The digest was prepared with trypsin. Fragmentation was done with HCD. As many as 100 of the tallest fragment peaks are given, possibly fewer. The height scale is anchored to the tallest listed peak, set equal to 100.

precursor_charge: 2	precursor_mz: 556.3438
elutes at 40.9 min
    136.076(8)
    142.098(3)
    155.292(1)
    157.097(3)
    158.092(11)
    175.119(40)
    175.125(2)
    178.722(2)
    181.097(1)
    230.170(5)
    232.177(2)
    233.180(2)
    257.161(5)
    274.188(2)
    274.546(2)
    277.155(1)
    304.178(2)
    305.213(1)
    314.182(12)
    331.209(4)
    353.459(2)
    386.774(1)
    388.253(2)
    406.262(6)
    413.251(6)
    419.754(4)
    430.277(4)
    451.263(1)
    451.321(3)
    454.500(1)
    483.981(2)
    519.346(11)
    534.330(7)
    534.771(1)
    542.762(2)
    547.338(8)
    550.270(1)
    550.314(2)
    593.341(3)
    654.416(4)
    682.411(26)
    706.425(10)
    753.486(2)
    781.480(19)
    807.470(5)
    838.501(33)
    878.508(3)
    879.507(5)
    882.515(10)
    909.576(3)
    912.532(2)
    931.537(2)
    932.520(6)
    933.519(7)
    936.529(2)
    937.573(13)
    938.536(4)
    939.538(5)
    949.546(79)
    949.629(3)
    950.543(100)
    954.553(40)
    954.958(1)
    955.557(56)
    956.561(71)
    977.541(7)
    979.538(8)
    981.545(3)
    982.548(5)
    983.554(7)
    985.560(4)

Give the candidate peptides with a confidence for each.
1. [+304.2071]-TLYVGVR (almost certain, 99%)

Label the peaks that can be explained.
175.119 → y1+
274.188 → y2+
331.209 → y3+
430.277 → y4+
593.341 → y5+
706.425 → y6+
406.262 → b1+
519.346 → b2+
682.411 → b3+
781.480 → b4+
838.501 → b5+
937.573 → b6+
158.092 → y1-NH3+
257.161 → y2-NH3+
314.182 → y3-NH3+
413.251 → y4-NH3+
654.416 → a3+
753.486 → a4+
909.576 → a6+
547.338 → p-H2O++
136.076 → Y immonium
305.213 → cleaved tag

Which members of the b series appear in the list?
b1, b2, b3, b4, b5 and b6.

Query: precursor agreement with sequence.
Using the theoretical m/z of 556.3434, one obtains an error of +0.8 ppm.

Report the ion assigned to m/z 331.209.
It is y3+ at m/z 331.209: the last 3 residues (GVR), charge 1+.

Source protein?
Electroneutral sodium bicarbonate exchanger 1 (Slc4a8, Q8JZR6), residues 46 to 52.